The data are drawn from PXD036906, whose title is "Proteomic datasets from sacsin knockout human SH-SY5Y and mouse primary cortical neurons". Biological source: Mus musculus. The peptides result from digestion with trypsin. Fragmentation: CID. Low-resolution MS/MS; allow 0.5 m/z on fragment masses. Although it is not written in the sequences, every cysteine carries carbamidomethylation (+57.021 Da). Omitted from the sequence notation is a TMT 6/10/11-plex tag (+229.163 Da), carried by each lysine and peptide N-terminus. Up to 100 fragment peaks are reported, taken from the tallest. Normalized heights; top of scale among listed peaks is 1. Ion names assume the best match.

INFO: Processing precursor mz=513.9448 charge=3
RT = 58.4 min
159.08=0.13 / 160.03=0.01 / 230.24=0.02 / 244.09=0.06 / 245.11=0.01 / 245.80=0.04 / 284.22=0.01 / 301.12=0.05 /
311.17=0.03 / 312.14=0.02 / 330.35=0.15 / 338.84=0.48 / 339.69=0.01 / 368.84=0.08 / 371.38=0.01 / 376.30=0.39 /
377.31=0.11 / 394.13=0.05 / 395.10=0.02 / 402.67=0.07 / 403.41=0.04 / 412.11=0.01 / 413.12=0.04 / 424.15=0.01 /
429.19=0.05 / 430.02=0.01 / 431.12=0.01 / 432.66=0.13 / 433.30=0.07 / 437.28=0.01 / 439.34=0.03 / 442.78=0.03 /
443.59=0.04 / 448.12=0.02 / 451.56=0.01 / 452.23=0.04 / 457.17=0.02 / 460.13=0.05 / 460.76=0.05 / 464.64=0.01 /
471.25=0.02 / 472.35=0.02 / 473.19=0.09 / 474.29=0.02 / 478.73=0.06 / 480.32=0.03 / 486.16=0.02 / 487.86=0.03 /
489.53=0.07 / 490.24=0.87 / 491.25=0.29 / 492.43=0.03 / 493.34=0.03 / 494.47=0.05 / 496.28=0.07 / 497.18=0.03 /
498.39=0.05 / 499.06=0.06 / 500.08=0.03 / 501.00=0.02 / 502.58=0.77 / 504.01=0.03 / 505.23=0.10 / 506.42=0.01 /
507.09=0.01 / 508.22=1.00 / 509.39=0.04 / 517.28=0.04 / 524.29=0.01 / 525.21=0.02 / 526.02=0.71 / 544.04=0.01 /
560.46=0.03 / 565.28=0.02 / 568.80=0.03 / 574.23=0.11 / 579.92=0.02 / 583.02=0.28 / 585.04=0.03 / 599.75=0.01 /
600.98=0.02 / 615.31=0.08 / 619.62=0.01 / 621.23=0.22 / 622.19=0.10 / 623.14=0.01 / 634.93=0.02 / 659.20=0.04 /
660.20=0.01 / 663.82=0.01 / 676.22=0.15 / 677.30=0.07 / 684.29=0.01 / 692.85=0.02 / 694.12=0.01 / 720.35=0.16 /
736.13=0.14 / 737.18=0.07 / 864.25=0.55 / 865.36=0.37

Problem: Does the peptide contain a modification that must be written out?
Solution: No, none to report.

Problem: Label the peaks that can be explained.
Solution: 159.08 = imm(W), 338.84 = y3²⁺, 376.30 = y1, 377.31 = y1 iso1, 402.67 = y4²⁺, 432.66 = b5²⁺, 460.13 = y5²⁺, 473.19 = y2-NH3, 474.29 = y2-NH3 iso1, 490.24 = y2, 491.25 = y2 iso1, 526.02 = b6²⁺, 583.02 = b7²⁺, 621.23 = b3, 622.19 = b3 iso1, 676.22 = y3, 677.30 = y3 iso1, 736.13 = b4, 737.18 = b4 iso1, 864.25 = b5, 865.36 = b5 iso1

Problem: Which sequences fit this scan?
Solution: DYIDQWNK, confident, 99%